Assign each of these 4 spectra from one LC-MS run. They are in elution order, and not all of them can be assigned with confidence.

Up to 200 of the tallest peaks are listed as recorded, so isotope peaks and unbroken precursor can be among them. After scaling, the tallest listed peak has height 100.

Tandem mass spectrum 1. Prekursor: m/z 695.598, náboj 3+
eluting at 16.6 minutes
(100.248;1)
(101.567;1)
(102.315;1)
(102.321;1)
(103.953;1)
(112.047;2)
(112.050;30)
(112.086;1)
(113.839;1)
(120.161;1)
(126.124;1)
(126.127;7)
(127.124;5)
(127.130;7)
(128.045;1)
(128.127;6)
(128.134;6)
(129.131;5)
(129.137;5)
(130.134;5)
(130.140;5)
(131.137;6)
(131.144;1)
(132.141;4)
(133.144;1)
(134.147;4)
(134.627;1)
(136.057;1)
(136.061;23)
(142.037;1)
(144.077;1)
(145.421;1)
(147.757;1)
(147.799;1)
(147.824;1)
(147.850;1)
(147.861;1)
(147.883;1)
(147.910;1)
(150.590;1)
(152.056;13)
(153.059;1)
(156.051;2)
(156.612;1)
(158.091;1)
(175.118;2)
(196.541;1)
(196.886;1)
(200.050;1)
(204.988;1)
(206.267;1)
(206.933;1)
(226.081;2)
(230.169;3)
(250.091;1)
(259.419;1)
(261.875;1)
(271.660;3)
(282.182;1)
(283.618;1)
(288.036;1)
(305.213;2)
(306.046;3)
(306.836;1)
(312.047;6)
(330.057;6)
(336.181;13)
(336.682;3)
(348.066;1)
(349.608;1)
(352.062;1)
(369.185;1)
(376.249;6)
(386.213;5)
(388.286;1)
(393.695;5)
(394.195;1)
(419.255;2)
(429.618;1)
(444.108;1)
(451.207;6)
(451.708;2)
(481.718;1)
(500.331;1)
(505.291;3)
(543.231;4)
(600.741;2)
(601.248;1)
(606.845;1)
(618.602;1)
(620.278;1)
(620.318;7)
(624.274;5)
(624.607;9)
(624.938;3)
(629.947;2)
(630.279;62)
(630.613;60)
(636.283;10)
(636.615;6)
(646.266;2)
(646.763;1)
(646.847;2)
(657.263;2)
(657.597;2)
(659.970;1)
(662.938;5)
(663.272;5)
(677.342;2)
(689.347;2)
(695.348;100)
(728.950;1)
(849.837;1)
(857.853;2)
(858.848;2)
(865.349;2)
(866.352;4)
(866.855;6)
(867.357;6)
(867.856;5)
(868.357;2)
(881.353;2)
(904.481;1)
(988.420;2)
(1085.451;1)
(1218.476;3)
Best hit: [TMTpro]-NSNS[Phospho]DS[Phospho]DDDERPNR (medium); else [TMTpro]-NS[Phospho]NSDS[Phospho]DDDERPNR (very low)
Peak assignments, taking the likeliest candidate: Imm-R-NH3 (112.086), reporter (126.124), reporter (126.127), reporter (127.124), reporter (127.130), reporter (128.127), reporter (128.134), reporter (129.131), reporter (129.137), reporter (130.134), reporter (130.140), reporter (131.137), reporter (131.144), reporter (132.141), reporter (133.144), reporter (134.147), y1-NH3 (158.091), y1 (175.118), y4^2+ (271.660), intact tag (305.213), y5^2+ (336.181), y5^2+ iso1 (336.682), y3-NH3 (369.185), y3 (386.213), y6^2+ (393.695), y6^2+ iso1 (394.195), b1 (419.255), y7^2+ (451.207), y7^2+ iso1 (451.708), y9-H3PO4^2+ (543.231), y10-H3PO4^2+ (600.741), y10-H3PO4^2+ iso1 (601.248), p-H3PO4^3+ (662.938), p-H3PO4^3+ iso1 (663.272), b4-H3PO4 (689.347), y9-H3PO4 (1085.451)

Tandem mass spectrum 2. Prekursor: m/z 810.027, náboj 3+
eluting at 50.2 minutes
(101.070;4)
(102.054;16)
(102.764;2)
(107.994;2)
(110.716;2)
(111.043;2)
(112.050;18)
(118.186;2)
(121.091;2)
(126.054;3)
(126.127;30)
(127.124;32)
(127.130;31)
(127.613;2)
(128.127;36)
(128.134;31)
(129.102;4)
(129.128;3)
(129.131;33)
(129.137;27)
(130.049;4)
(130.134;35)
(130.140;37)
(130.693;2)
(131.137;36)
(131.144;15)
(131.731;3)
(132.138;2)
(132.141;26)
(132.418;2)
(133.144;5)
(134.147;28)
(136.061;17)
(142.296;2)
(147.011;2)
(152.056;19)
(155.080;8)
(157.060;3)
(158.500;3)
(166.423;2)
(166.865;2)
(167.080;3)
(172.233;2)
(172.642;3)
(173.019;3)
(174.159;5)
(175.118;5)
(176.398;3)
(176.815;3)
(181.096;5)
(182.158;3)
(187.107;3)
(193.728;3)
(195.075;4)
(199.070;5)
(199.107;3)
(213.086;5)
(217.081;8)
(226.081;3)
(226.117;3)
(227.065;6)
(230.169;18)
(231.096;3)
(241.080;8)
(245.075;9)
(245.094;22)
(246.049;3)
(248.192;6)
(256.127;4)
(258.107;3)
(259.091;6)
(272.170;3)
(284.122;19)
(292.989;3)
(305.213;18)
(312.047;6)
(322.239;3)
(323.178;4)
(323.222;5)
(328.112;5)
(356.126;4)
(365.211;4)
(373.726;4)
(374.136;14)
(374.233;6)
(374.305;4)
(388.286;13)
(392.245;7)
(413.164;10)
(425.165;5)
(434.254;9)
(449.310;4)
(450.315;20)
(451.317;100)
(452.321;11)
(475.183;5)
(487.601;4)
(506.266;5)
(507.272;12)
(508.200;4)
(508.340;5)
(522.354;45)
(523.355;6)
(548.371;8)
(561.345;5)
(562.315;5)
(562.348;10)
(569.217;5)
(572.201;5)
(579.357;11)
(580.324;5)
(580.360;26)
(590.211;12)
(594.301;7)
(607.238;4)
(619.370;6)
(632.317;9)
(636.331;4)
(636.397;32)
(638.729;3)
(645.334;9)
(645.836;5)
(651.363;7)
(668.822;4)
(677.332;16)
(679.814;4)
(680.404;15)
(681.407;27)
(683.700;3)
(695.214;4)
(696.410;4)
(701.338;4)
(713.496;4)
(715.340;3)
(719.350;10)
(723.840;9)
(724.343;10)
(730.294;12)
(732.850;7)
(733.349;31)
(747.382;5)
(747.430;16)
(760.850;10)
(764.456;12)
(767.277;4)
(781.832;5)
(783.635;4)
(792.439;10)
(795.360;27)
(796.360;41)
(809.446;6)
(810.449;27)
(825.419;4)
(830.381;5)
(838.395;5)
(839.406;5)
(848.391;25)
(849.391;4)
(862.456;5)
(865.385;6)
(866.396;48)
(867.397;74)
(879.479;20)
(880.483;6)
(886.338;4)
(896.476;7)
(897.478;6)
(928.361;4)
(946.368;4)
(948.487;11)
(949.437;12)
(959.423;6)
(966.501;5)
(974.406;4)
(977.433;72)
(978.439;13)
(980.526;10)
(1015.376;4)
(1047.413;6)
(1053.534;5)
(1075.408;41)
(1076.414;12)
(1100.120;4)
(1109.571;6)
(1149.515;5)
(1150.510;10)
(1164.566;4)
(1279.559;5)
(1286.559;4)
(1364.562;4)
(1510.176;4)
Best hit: unassigned

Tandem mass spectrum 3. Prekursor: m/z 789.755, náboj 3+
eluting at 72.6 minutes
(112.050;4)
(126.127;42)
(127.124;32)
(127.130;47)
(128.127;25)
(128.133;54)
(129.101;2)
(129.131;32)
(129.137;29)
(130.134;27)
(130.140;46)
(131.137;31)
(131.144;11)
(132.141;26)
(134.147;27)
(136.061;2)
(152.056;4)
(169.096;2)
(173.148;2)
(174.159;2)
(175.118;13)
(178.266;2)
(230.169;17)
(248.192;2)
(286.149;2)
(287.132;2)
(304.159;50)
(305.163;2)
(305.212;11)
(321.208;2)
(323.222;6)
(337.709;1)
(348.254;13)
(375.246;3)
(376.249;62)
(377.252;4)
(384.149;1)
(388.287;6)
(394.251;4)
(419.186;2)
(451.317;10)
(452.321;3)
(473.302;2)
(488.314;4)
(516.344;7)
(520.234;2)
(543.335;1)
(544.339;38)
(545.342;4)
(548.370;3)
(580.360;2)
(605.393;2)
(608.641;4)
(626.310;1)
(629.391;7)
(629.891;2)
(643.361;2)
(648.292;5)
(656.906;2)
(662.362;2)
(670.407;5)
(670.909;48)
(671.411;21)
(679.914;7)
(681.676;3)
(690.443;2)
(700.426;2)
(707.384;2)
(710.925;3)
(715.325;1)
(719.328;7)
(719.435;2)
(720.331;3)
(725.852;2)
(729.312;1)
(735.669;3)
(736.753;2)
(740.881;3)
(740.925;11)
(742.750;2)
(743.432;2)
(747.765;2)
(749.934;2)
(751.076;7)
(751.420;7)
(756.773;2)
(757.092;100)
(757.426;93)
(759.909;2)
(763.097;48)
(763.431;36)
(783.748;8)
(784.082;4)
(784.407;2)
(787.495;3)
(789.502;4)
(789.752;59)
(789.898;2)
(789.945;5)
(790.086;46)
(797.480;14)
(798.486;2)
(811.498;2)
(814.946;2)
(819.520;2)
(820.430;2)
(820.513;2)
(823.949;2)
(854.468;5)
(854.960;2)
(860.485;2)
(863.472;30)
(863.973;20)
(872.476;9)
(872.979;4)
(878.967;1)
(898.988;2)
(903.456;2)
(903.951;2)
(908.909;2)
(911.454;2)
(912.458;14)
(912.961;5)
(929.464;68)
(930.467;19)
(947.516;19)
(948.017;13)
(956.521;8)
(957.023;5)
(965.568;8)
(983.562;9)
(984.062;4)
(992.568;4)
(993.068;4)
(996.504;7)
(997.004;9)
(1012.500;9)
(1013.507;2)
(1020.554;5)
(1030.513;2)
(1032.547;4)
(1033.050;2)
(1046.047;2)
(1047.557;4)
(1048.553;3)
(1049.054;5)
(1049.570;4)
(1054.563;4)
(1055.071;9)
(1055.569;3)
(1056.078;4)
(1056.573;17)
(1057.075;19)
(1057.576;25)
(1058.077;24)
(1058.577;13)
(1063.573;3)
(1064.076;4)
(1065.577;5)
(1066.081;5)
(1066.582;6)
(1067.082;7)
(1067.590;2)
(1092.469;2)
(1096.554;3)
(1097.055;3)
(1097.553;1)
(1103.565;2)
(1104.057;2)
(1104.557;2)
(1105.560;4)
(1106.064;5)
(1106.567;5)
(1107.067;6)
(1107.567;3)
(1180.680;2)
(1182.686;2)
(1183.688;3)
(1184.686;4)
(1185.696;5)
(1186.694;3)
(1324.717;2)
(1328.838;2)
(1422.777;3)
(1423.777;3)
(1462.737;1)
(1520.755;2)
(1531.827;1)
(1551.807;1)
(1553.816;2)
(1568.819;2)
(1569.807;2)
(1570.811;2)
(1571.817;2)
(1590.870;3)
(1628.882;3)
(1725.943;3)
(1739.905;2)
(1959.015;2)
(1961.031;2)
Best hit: [TMTpro]-APAPPSK[TMTpro]T[Phospho]PLAQTDER (high)
Formula: C88[13C]14H170N23[15N]4O34P; Share of listed intensity explained: 69%
Peak assignments: reporter (126.127), reporter (127.124), reporter (127.130), reporter (128.127), reporter (128.133), reporter (129.131), reporter (129.137), reporter (130.134), reporter (130.140), reporter (131.137), reporter (131.144), reporter (132.141), reporter (134.147), int. PA (169.096), y1 (175.118), y2-H2O (286.149), y2-NH3 (287.132), y2 (304.159), y2 iso1 (305.163), intact tag (305.212), a1 (348.254), b1 (376.249), b1 iso1 (377.252), y3 (419.186), b2 (473.302), a3 (516.344), y4 (520.234), b3 (544.339), b3 iso1 (545.342), y13^3+ (608.641), int. PLAQTD (626.310), b7^2+ (629.391), b7^2+ iso1 (629.891), y5 (648.292), b8-H3PO4^2+ (670.909), b8-H3PO4^2+ iso1 (671.411), y6 (719.328), b9-H3PO4^2+ (719.435), y6 iso1 (720.331), p-H3PO4^3+ (757.092), p-H3PO4^3+ iso1 (757.426), b9-NH3^2+ (759.909), p-H2O^3+ (783.748), p-H2O^3+ iso1 (784.082), p^3+ (789.752), p^3+ iso1 (790.086), b11-H3PO4^2+ (811.498), y12-H3PO4^2+ (814.946), b11^2+ (860.485), y13-H3PO4^2+ (863.472), y13-H3PO4^2+ iso1 (863.973), y14-H3PO4^2+ (898.988), y13-H2O^2+ (903.456), y13-H2O^2+ iso1 (903.951), y8-H2O (911.454), y13^2+ (912.458), y13^2+ iso1 (912.961), y8 (929.464), y8 iso1 (930.467), y15-H3PO4^2+ (947.516), y15-H3PO4^2+ iso1 (948.017), b14-H3PO4^2+ (983.562), b14-H3PO4^2+ iso1 (984.062), y15^2+ (996.504), y15^2+ iso1 (997.004), y9-H3PO4 (1012.500), y9-H3PO4 iso1 (1013.507), b14^2+ (1032.547), b14^2+ iso1 (1033.050), y9-H2O (1092.469), y11-H3PO4 (1531.827), y12-H3PO4 (1628.882), y13-H3PO4 (1725.943)

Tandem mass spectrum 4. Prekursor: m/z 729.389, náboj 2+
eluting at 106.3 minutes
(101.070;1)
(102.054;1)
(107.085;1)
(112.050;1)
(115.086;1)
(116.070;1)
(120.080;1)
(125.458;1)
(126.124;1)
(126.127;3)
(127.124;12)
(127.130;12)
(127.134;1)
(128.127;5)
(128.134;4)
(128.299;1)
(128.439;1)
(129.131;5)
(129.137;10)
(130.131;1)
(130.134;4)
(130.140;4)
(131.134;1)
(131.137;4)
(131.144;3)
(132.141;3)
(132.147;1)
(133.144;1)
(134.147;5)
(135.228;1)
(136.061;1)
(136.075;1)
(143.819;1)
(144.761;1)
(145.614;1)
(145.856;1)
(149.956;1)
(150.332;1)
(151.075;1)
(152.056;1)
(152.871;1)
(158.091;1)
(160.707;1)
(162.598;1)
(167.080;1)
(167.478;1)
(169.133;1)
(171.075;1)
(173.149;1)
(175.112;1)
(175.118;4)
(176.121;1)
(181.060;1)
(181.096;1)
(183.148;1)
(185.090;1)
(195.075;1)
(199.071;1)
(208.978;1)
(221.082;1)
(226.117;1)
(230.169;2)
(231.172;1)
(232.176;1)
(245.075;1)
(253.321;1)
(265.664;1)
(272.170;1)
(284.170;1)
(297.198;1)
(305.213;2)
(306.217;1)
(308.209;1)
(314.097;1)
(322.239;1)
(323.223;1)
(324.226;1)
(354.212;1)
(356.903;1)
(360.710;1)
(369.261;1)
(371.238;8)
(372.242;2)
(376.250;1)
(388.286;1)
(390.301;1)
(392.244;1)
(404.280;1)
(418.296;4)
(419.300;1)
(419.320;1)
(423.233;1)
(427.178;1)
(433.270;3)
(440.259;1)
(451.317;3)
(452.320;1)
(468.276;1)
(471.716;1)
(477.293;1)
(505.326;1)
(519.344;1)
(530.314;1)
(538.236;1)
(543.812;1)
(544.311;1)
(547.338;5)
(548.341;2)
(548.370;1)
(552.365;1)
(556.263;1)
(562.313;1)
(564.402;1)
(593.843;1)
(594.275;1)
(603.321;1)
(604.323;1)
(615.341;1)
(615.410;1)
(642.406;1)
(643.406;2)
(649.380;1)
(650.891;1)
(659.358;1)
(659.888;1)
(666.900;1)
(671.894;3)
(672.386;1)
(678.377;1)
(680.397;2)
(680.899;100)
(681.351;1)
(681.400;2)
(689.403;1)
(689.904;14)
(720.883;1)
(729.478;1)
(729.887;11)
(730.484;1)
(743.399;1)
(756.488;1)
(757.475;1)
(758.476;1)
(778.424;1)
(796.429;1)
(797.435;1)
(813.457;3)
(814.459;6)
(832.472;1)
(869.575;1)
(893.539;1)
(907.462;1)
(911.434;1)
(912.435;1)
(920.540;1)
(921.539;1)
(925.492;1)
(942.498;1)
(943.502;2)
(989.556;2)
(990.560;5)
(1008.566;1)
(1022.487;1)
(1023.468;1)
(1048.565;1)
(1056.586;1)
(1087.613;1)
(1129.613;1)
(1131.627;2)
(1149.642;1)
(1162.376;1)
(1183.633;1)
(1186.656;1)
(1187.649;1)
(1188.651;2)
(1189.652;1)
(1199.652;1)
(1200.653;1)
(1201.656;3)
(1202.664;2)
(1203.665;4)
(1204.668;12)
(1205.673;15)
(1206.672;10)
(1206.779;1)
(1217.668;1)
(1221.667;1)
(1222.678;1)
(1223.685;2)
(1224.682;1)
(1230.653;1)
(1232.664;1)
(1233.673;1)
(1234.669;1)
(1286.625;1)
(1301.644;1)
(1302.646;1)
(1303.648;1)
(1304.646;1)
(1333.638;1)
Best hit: [TMTpro]-LEPLYS[Phospho]PVR (medium)
Peak assignments: Imm-E (102.054), reporter (126.124), reporter (126.127), reporter (127.124), reporter (127.130), reporter (127.134), reporter (128.127), reporter (128.134), reporter (129.131), reporter (129.137), reporter (130.131), reporter (130.134), reporter (130.140), reporter (131.134), reporter (131.137), reporter (131.144), reporter (132.141), reporter (132.147), reporter (133.144), reporter (134.147), Imm-Y (136.075), y1-NH3 (158.091), y1 (175.118), y1 iso1 (176.121), intact tag (305.213), intact tag iso1 (306.217), y3-NH3 (354.212), y3 (371.238), y3 iso1 (372.242), a1 (390.301), b1 (418.296), b1 iso1 (419.300), y4-H3PO4 (440.259), a2 (519.344), y4 (538.236), b2 (547.338), b2 iso1 (548.341), y5-H3PO4 (603.321), p-H3PO4^2+ (680.397), a4 (729.478), a4 iso1 (730.484), b4 (757.475), y7-H3PO4 (813.457), y7 (911.434), b5 (920.540), y8-H3PO4 (942.498), b6-H3PO4 (989.556)

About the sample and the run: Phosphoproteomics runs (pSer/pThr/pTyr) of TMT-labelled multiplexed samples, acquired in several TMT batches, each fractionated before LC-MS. Experimental condition: fraction: 1. Peptides were produced with trypsin as the protease. MS/MS fragmentation: HCD.